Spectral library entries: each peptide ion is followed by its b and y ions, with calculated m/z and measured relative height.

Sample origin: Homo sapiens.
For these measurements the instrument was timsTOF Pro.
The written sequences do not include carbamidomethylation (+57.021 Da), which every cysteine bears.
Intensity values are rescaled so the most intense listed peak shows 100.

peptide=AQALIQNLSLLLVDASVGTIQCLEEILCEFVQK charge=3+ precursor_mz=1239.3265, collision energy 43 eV
271.140 12 b3
275.171 17 y2
374.240 64 y3
384.224 55 b4
497.308 21 b5
521.308 34 y4
625.367 18 b6
650.351 21 y5
739.410 28 b7
810.381 100 y6
848.408 20 y13++
852.494 31 b8
904.950 25 y14++
923.466 26 y7
939.526 7 b9
955.474 25 y15++
983.984 55 y16++
1033.518 27 y17++
1036.550 16 y8
1052.610 18 b10
1077.035 36 y18++
1112.553 29 y19++
1165.592 15 y9
1165.694 13 b11
1170.067 33 y20++
1219.601 20 y21++
1276.143 29 y22++
1278.778 45 b12
1294.635 25 y10
1332.685 17 y23++
1377.846 21 b13
1563.911 10 b15
1567.750 19 y12

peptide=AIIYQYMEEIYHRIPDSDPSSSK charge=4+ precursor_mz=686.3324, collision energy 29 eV
298.213 16 b3
505.262 100 y5
589.334 59 b5
620.289 18 y6
663.326 80 y12++
707.321 40 y7
744.857 62 y13++
865.921 73 y15++
995.962 85 y17++
1077.494 61 y18++
1141.523 44 y19++
1141.523 70 b9
1223.055 63 y20++

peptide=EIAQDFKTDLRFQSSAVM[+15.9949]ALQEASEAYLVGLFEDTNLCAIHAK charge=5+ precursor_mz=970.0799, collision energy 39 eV
442.230 42 b4
699.361 6 y6
794.893 64 y14++
812.445 24 y7
832.420 39 b7
844.427 38 y15++
883.939 89 b15++
900.969 87 y16++
919.458 34 b16++
968.992 100 b17++
1027.535 61 y9
1042.510 29 b18++
1078.028 42 b19++
1082.541 78 y19++
1126.057 36 y20++
1226.097 82 y22++
1290.126 48 y23++
1418.673 19 y12

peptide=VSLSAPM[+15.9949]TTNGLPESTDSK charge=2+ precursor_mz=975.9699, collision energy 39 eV
349.172 53 y3
458.261 52 b5
537.251 58 y5
555.314 100 b6
702.349 22 b7
763.347 61 y7
803.397 35 b8
904.444 62 b9
1047.495 41 y10
1148.543 16 y11

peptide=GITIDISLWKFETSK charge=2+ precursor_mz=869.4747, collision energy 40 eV
272.160 74 b3
385.245 100 b4
464.235 22 y4
500.271 19 b5
611.304 84 y5
613.356 61 b6
739.398 59 y6
925.478 9 y7
999.551 73 b9
1125.594 75 y9
1127.646 73 b10
1238.678 61 y10
1353.705 10 y11

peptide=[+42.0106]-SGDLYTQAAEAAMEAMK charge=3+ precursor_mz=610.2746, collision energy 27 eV
476.217 100 y9++
478.233 82 y4
511.736 76 y10++
679.293 66 b6
751.348 87 y7

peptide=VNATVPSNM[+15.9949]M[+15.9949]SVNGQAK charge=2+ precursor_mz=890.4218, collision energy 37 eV
285.156 100 b3
386.203 53 b4
403.230 45 y4
485.272 95 b5
616.341 45 y6
669.357 50 b7
703.373 86 y7
850.409 60 y8
997.444 67 y9
1164.502 60 b11
1263.571 42 b12
1295.572 69 y12
1394.640 27 y13

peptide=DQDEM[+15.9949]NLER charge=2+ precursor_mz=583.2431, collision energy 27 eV
244.093 57 b2
359.120 47 b3
488.162 79 b4
531.289 55 y4
678.324 57 y5
749.241 14 b6
807.367 37 y6
922.393 100 y7

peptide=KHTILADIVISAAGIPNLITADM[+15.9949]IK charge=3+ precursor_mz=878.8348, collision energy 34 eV
496.300 62 b9++
552.842 71 b10++
566.308 97 y10++
593.296 30 y5
596.358 64 b11++
622.850 35 y11++
631.877 57 b12++
667.396 71 b13++
686.879 67 y13++
694.344 71 y6
695.906 77 b14++
752.448 100 b15++
779.441 53 b7
800.975 48 b16++
807.428 31 y7
857.996 28 b17++
892.525 27 b8
914.538 81 b18++
920.512 42 y8
991.594 6 b9
1104.678 23 b10
1131.608 62 y10
1134.648 31 y22++
1262.747 12 b12
1301.713 23 y12
1372.750 29 y13

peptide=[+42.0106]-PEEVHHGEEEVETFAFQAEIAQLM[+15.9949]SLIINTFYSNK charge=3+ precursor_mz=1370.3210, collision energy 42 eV
348.188 43 y3
511.251 63 y4
658.320 100 y5
759.367 60 y6
873.410 18 y7
986.494 52 y8
1099.578 50 y9
1100.570 31 y19++
1119.485 60 b19++
1212.662 63 y10
1405.634 44 b24++
1505.692 19 b26++